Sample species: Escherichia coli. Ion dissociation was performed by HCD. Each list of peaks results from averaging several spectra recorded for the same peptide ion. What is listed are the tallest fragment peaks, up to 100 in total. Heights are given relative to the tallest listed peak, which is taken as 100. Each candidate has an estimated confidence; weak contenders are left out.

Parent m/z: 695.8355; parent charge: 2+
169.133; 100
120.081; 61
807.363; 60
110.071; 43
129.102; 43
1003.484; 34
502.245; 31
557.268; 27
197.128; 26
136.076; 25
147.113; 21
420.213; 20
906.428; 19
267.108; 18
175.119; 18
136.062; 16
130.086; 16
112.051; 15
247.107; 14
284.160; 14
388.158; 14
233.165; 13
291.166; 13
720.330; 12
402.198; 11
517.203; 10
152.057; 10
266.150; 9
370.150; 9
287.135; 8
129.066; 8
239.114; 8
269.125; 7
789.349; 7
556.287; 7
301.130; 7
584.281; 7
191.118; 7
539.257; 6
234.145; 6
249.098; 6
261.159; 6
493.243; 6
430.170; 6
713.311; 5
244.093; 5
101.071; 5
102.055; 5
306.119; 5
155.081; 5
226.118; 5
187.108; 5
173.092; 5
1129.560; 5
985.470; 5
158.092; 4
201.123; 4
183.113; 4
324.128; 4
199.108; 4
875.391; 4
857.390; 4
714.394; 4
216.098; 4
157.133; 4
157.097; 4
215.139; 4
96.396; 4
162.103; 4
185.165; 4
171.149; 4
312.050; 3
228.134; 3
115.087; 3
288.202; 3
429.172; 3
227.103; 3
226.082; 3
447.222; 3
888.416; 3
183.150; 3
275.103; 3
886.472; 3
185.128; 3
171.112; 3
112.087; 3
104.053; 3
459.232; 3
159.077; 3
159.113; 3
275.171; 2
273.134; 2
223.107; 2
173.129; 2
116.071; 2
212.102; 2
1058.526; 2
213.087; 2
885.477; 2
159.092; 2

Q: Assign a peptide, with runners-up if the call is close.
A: E(-18.01)YLPVSYHEGSK (confident)

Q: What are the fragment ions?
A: y7 = 807.363; imm H = 110.071; y1-18 = 129.102; y9 = 1003.484; y9^2 = 502.245; y5 = 557.268; imm Y = 136.076; y1 = 147.113; y4 = 420.213; y8 = 906.428; y1-17 = 130.086; a2 = 247.107; internal-PVS = 284.160; internal-SYH = 388.158; y3 = 291.166; y6 = 720.330; y4-18 = 402.198; internal-SYHE = 517.203; internal-PVS-18 = 266.150; internal-SYH-18 = 370.150; y7-18 = 789.349; internal-PVSYH = 584.281; y5-18 = 539.257; y2 = 234.145; y9-18^2 = 493.243; internal-YHE = 430.170; imm E = 102.055; internal-HEG-18 = 306.119; y9-18 = 985.470; internal-HEG = 324.128; internal-PVSY = 447.222; y8-18 = 888.416; b2 = 275.103

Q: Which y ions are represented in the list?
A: y1, y2, y3, y4, y5, y6, y7, y8 and y9.

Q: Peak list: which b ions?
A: b2.

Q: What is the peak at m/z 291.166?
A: m/z 291.166 is labelled y3, which refers to the last 3 residues (GSK), charge 1+.